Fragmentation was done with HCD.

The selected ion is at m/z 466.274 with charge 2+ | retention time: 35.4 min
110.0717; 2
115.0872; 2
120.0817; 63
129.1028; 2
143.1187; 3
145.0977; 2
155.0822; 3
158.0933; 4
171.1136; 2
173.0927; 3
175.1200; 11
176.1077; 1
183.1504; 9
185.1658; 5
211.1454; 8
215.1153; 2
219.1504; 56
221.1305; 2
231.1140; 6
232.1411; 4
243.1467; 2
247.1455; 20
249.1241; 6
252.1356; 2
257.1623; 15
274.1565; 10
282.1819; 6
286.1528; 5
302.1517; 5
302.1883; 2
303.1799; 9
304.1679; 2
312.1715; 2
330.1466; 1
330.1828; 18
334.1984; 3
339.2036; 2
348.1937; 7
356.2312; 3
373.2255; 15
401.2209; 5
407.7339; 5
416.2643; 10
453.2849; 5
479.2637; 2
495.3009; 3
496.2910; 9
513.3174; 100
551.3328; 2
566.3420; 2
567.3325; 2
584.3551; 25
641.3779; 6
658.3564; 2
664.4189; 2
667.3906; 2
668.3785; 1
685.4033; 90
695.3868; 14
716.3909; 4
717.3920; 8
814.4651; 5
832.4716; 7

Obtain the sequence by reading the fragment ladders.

The precursor appears at m/z 466.274 with charge 2+; its neutral mass is 930.533 Da.

y series, read from the C-terminus, beginning at water plus a proton (19.018):
y1 175.1200: +156.1022 = R
y2 232.1411: +57.0211 = G
y3 303.1799: +71.0388 = A
y4 416.2643: +113.0844 = L/I
y5 513.3174: +97.0531 = P
y6 584.3551: +71.0377 = A
y7 685.4033: +101.0482 = T
y8 832.4716: +147.0683 = F
The last y ion falls 99.07 short of MH+, which corresponds to V

b-ion ladder, read starting at the N-terminus, from a single proton (1.007):
b2 247.1455: +246.1382 = maybe F + V; order not shown
b3 348.1937: +101.0482 = T

VFTAPLAGR is the matched peptide, and its calculated mass is 930.529 Da. Note that the steps do not separate L from I.

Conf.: confident
Annotation:
| m/z | ion |
|---|---|
| 120.0817 | immonium F |
| 145.0977 | int. TA-CO |
| 155.0822 | int. TA-H2O |
| 158.0933 | y(1)-NH3 |
| 173.0927 | int. TA |
| 175.1200 | y(1) |
| 183.1504 | int. PL-CO |
| 211.1454 | int. PL |
| 215.1153 | y(2)-NH3 |
| 219.1504 | a(2) |
| 221.1305 | int. FT-CO |
| 231.1140 | int. FT-H2O |
| 232.1411 | y(2) |
| 247.1455 | b(2) |
| 249.1241 | int. FT |
| 257.1623 | y(5)²⁺ |
| 282.1819 | int. APL |
| 286.1528 | y(3)-NH3 |
| 303.1799 | y(3) |
| 330.1828 | b(3)-H2O |
| 334.1984 | y(7)-H2O²⁺ |
| 339.2036 | int. PLAG |
| 348.1937 | b(3) |
| 401.2209 | b(4)-H2O |
| 407.7339 | y(8)-H2O²⁺ |
| 416.2643 | y(4) |
| 496.2910 | y(5)-NH3 |
| 513.3174 | y(5) |
| 567.3325 | y(6)-NH3 |
| 584.3551 | y(6) |
| 667.3906 | y(7)-H2O |
| 668.3785 | y(7)-NH3 |
| 685.4033 | y(7) |
| 814.4651 | y(8)-H2O |
| 832.4716 | y(8) |